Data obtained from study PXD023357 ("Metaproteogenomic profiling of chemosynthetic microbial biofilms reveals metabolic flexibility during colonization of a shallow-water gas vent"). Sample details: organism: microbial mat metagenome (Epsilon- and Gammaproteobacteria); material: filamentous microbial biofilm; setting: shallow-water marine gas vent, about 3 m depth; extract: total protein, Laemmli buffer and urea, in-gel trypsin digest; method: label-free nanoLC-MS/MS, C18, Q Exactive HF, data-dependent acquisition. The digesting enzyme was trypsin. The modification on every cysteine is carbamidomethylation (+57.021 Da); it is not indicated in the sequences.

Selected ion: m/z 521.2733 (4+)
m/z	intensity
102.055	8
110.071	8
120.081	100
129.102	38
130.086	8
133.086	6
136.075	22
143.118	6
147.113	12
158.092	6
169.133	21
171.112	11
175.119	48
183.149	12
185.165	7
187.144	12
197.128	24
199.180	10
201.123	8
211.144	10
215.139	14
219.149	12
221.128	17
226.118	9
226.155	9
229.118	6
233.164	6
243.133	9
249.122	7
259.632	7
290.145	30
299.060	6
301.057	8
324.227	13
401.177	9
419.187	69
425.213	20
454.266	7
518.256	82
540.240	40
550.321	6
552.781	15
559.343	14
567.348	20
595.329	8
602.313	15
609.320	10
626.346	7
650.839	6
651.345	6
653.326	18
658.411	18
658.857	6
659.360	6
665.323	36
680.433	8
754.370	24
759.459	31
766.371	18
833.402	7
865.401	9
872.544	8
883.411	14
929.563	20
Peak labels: 175.119 y1+, 290.145 y2+, 419.187 y3+, 518.256 y4+, 259.632 y4++, 665.323 y5+, 766.371 y6+, 197.128 b2+, 833.402 b7+, 602.313 b10++, 658.857 b11++, 158.092 y1-NH3+, 401.177 y3-H2O+, 552.781 y9-NH3++, 169.133 a2+, 187.144 internal-IT-CO, 201.123 internal-VE-CO, 215.139 internal-IT, 221.128 internal-TF-CO, 229.118 internal-VE, 243.133 internal-EL, 249.122 internal-TF, 102.055 imm. E, 120.081 imm. F, 136.075 imm. Y, 659.360 b11++ isotope
Candidate peptides: {"VPQ[+0.9840]EKSYKELITFVEDR": "85%", "anything else": "15%"}
PTMs: deamidation on Q3; Chemical formula: C94H148N22O31; Theoretical neutral mass: 2081.0681 Da; Matched intensity: 55%; Cleavages seen: 9 of 16; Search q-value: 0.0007; Measured neutral mass: 2081.064 Da; Order not shown by the fragments: V1-P2, Q3-Y7, K8-L10